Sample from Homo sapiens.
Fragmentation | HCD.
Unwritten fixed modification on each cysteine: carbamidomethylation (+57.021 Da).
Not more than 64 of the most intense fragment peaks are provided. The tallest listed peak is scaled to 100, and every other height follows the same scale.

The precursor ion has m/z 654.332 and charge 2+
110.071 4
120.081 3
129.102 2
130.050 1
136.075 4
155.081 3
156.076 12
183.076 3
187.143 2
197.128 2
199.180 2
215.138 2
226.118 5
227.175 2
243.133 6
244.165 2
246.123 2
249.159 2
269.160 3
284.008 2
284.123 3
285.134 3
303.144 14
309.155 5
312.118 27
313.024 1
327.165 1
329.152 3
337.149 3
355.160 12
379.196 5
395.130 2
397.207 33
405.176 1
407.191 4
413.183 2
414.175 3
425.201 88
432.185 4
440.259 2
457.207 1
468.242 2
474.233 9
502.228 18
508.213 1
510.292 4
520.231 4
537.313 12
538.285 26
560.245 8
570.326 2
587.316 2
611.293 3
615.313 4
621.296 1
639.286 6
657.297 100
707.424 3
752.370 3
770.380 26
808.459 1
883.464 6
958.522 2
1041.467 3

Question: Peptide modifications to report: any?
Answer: Yes, report cyclisation to pyroglutamate on the N-terminus.

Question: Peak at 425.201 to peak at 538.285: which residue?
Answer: With a residue mass of 113.084, leucine or isoleucine (L/I) matches the gap of 113.084.

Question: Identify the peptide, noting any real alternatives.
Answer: [Gln->pyro-Glu]-QAELLLPGAEFH
Certainty: confident

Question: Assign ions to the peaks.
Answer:
  110.071 immonium H
  120.081 immonium F
  155.081 a2
  156.076 y1
  183.076 b2
  199.180 internal LL-CO
  215.138 internal EL-CO
  226.118 internal PGA
  227.175 internal LL
  243.133 internal EL
  284.123 a3
  285.134 y2-H2O
  303.144 y2
  312.118 b3
  329.152 y6²⁺
  355.160 internal PGAE
  397.207 a4
  405.176 internal GAEF
  407.191 b4-H2O
  414.175 y3-H2O
  425.201 b4
  432.185 y3
  502.228 internal PGAEF
  510.292 a5
  538.285 b5
  560.245 y5
  639.286 y6-H2O
  657.297 y6
  752.370 y7-H2O
  770.380 y7
  883.464 y8